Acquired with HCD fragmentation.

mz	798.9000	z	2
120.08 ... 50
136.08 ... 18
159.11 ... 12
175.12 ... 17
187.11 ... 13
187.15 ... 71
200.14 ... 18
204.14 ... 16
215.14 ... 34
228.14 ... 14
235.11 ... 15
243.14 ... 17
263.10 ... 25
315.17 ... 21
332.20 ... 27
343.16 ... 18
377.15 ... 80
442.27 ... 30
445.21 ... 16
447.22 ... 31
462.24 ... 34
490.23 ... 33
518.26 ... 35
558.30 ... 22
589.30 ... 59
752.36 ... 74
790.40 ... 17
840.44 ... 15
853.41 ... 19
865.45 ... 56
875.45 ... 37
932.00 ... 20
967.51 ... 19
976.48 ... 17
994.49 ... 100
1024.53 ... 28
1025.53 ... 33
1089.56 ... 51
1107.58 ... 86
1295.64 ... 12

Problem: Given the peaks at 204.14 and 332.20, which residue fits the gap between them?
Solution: Difference 128.06, in line with glutamine (Q) (residue mass 128.06).

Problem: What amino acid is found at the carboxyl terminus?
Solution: That is lysine (K).

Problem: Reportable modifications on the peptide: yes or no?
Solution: Negative.

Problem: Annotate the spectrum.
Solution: F immonium = 120.08, Y immonium = 136.08, y2-NH3 = 187.11, internal NL-CO = 200.14, y2 = 204.14, internal LE-CO = 215.14, internal NL = 228.14, a2 = 235.11, internal LE = 243.14, b2 = 263.10, y3-NH3 = 315.17, y3 = 332.20, internal DNL = 343.16, b3 = 377.15, y4 = 447.22, a4 = 462.24, b4 = 490.23, y5 = 518.26, y6 = 589.30, y7 = 752.36, y8 = 865.45, y9-H2O = 976.48, y9 = 994.49, y10 = 1107.58

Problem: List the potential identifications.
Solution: FDNLLELYAADQGK
Match confidence: 0.90